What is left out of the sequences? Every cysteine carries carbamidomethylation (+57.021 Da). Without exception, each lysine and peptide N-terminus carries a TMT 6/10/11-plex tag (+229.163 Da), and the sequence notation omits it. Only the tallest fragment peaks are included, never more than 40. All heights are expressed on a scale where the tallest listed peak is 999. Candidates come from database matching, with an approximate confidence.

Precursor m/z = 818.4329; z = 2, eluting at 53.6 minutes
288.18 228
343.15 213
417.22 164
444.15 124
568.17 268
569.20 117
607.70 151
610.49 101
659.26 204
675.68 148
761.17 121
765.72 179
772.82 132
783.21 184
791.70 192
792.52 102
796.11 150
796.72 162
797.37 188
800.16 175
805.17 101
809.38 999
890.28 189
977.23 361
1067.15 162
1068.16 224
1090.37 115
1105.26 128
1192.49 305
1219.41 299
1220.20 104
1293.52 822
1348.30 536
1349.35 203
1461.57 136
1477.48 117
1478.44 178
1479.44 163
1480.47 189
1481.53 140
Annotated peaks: {"y2 +LR": 288.18, "y3 +E": 417.22, "y8": 977.23, "y9 +Q": 1105.26, "y10 +S": 1192.49, "y11 +T": 1293.52, "b1 +L": 343.15, "b2 +T": 444.15, "b6": 890.28, "b8 +SL": 1090.37, "b9 +E": 1219.41, "b10 +E": 1348.30, "b11 +L": 1461.57, "y5 or b4": 659.26, "p-H2O++": 809.38, "b10 13C": 1349.35}
Sequence: LTSQCASLEELR, probability 99%
Mods: only the fixed ones | Elemental formula: C65[13C]4H119N18[15N]O24S | Matched intensity: 57% | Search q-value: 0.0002 | Order not shown by the fragments: C5-A6, S7-L8

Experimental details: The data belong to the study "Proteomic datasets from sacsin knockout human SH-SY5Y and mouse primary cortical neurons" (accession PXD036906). The sample material stems from Mus musculus. Digestion was done with trypsin. Dissociation method: CID. Fragment m/z values are accurate only to about 0.5.